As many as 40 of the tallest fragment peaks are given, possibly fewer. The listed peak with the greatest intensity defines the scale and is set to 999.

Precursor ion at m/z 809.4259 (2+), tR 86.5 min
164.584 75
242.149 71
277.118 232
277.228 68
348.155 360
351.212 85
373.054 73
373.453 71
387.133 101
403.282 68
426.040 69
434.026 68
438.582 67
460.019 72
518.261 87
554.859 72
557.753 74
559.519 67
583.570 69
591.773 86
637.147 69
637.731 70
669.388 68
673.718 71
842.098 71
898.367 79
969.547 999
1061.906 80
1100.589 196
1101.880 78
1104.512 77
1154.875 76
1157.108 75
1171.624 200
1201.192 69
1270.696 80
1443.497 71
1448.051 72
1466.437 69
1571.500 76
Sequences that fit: {"FEAVAMPGAVQTLQR": "probable, 90%"}
Monoisotopic mass: 1616.8345 Da
Error: +1.7 ppm
Explained intensity: 49%
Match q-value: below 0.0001
Protein: Guanine nucleotide-binding protein subunit beta-like protein (CHLRE_12g495650v5, A0A2K3D224)
Location: 208-222
Fragment ions:
y9	969.547
b3	348.155
b2	277.118
y11	1171.624
y10	1100.589
b5	518.261
y12	1270.696
internal-LQ	242.149

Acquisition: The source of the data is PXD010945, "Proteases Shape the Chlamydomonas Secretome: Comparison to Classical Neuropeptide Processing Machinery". Sample organism: Chlamydomonas reinhardtii. Sample conditions: material: soluble secretome of mating gametes; extract: SDS-PAGE gel slice, tryptic digest. Protease used: trypsin. Data acquired on Orbitrap Fusion.